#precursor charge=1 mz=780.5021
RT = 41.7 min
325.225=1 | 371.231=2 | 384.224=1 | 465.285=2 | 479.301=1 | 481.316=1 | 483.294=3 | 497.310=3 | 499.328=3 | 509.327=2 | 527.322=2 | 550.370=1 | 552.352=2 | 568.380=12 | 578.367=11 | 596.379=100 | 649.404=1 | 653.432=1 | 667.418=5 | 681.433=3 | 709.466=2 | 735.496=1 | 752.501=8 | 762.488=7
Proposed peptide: ALPAKPAL [0.98]
Modified residues: none; Molecular formula: C37H65N9O9; Calculated monoisotopic mass: 779.4905 Da; Backbone bonds with an ion: 6 of 7; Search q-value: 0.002; Organism: Homo sapiens; Precursor neutral mass: 779.495 Da; Stretches of unproven order: A4-K5
Fragment annotation:
ion	m/z
PAKPA internal	465.285
b5	481.316
y5	499.328
a6	550.370
b6	578.367
y6	596.379
b7	649.404
y7	709.466
parent-18	762.488

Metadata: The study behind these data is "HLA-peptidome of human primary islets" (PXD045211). The biological source of the sample is Homo sapiens. The analysis was done without digesting the sample with a protease. Instrument of acquisition: timsTOF SCP.